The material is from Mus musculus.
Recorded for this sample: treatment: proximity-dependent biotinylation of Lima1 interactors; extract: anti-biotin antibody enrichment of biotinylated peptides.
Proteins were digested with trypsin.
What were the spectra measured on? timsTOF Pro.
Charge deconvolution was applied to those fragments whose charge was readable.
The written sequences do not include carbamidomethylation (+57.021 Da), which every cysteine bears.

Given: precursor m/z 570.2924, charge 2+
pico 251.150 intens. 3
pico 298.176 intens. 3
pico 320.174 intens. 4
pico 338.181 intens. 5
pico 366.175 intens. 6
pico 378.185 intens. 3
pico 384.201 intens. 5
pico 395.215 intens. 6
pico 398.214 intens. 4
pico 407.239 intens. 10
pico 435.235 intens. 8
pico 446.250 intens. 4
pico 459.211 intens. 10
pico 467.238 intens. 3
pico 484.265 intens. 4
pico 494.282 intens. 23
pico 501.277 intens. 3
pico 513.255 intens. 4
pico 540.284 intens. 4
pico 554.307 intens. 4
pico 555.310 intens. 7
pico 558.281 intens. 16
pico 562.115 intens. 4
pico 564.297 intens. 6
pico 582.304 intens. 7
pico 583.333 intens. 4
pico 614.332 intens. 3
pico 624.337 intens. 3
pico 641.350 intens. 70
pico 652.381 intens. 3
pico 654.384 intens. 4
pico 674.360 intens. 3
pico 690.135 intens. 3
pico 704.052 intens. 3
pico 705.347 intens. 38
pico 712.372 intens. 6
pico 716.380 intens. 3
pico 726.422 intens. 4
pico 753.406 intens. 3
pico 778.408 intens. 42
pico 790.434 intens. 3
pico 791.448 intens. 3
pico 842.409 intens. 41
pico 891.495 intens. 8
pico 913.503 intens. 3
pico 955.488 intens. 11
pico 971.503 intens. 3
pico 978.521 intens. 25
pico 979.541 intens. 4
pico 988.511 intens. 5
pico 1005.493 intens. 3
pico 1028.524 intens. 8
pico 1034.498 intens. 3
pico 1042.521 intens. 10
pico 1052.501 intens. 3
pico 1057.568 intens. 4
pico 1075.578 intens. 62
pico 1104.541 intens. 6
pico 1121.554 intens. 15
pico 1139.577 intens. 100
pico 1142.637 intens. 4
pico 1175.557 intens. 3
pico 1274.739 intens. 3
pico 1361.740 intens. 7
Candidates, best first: {"PSLHFVHM[+15.9949]R": 0.98}
Mods: oxidation on M8 | Theoretical neutral mass: 1138.5706 Da | Precursor error: -0.3 ppm | Matched intensity: 66% | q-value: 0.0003 | Source protein: G-rich sequence factor 1 (Grsf1, Q8C5Q4) | Position in protein: 397-405 | Taxon: Mus musculus | Peptide ends: one end was not made by the enzyme | Order not fixed by the main ion series: H7-R9
Peaks accounted for:
459.21 → y3
558.28 → y4
705.35 → y5
842.41 → y6
955.49 → y7
1042.52 → y8
298.18 → b3
435.24 → b4
582.30 → b5
395.22 → y3-CH4SO
494.28 → y4-CH4SO
641.35 → y5-CH4SO
778.41 → y6-CH4SO
891.50 → y7-CH4SO
978.52 → y8-CH4SO
513.26 → y8-NH3²⁺
564.30 → b5-H2O
407.24 → a4
554.31 → a5
1139.58 → prec
338.18 → internal SLH
384.20 → internal HFV